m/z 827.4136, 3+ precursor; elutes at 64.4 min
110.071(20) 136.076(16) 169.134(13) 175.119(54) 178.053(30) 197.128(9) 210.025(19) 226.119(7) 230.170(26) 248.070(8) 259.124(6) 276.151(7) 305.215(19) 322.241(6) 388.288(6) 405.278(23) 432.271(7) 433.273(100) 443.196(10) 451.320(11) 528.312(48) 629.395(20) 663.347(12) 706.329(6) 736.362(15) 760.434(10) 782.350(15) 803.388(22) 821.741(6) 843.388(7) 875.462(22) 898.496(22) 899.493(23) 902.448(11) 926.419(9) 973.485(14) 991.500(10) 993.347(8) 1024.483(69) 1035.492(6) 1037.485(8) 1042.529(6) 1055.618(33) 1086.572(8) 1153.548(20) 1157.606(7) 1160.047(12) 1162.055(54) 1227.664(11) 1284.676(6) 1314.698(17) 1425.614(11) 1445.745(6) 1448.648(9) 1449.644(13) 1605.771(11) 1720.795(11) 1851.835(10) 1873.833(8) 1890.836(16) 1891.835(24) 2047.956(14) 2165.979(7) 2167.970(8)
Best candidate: [+304.2071]-QPVMDC[+57.0215]MSGDGYK[+304.2071]LDR (confidence 99%)
Mods: a TMTpro tag on the N-terminus, carbamidomethylation on C6 and a TMTpro tag on K13; Theoretical neutral mass: 2479.2155 Da; Precursor error: +1.4 ppm; Share of listed intensity explained: 54%; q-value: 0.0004; Measured neutral mass: 2479.219 Da; Order not shown by the fragments: P2-V3, G9-D10, G11-D15
Peak identities: b1 (433.27), y15(2+) (1024.48), y1 (175.12), y6(2+) (528.31), y6 (1055.62), a1 (405.28), b5 (875.46), y11(2+) (803.39), b3 (629.40), whole tag (305.22), y9 (1314.70), imm Y (136.08), y15 (2047.96), int PV-28 (169.13), b10 (1425.61), y12 (1720.80), y8 (1227.66), y11 (1605.77), y13 (1851.84), b4 (760.43), int PVMD (443.20), y13(2+) (926.42), int PV (197.13), y10 (1445.75), b6 (1035.49), precursor-17(3+) (821.74)

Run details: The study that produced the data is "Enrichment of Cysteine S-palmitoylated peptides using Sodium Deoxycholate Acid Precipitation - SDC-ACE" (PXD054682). Species in the dataset: Acyrthosiphon pisum and Mus musculus. The study introduces SDC-ACE, an enrichment method for S-palmitoylated peptides based on their co-precipitation with sodium deoxycholate under acidic conditions. It is applied to mouse brain, to six mouse tissues compared by TMTpro labelling, and to brains of diabetic db/db mice versus wild type. Experimental condition: material: tissue membrane protein fraction (pooled TMT mix of six tissues); tmt channels: kidney, heart, brain, liver, brown adipose tissue, white adipose tissue (2 replicates each), tissue mixture; extract: SDC-ACE enriched de-palmitoylated peptides; method: TMTpro labelling, high pH RP fractionation, Orbitrap Exploris 480, HCD; fraction: high pH fraction 04. Proteins were cut into peptides with trypsin. The fragmentation method was HCD.